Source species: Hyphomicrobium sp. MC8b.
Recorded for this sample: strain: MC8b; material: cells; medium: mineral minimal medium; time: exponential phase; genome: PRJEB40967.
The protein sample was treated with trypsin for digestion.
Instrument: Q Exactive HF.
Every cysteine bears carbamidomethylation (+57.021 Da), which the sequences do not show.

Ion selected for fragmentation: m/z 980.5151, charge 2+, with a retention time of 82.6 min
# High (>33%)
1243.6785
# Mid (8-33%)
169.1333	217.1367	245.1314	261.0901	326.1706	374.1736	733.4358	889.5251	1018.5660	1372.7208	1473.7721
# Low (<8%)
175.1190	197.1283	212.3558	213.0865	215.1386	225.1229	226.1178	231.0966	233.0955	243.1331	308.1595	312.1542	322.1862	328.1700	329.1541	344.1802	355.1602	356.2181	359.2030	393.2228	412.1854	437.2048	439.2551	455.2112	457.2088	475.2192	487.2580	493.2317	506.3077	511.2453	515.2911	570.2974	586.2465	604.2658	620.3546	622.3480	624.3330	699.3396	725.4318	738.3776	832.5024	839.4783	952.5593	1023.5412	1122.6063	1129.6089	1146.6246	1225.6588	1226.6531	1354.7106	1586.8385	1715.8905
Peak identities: 175.1190 is y1 | 322.1862 is y2 | 393.2228 is y3 | 506.3077 is y4 | 620.3546 is y5 | 733.4358 is y6 | 832.5024 is y7 | 889.5251 is y8 | 1018.5660 is y9 | 1146.6246 is y10 | 1243.6785 is y11 | 622.3480 is y11^2 | 1372.7208 is y12 | 1473.7721 is y13 | 1586.8385 is y14 | 1715.8905 is y15 | 245.1314 is b2 | 374.1736 is b3 | 487.2580 is b4 | 1225.6588 is y11-H2O | 1226.6531 is y11-NH3 | 1354.7106 is y12-H2O | 570.2974 is b5-H2O | 699.3396 is b6-H2O | 217.1367 is a2 | 197.1283 is internal-LT-H2O | 213.0865 is internal-TE-H2O | 215.1386 is internal-LT | 225.1229 is internal-EL-H2O | 226.1178 is internal-PQ | 231.0966 is internal-TE | 233.0955 is internal-ME-CO | 243.1331 is internal-EL | 261.0901 is internal-ME | 326.1706 is internal-ELT-H2O | 344.1802 is internal-ELT | 355.1602 is internal-EPQ | 412.1854 is internal-PQEG | 475.2192 is internal-MELT | 624.3330 is internal-PQEGVL
Candidates, best first:
1. LMELTEPQEGVLNIAFR: 0.99
Theoretical neutral mass: 1959.0135 Da; Order not shown by the fragments: L1-M2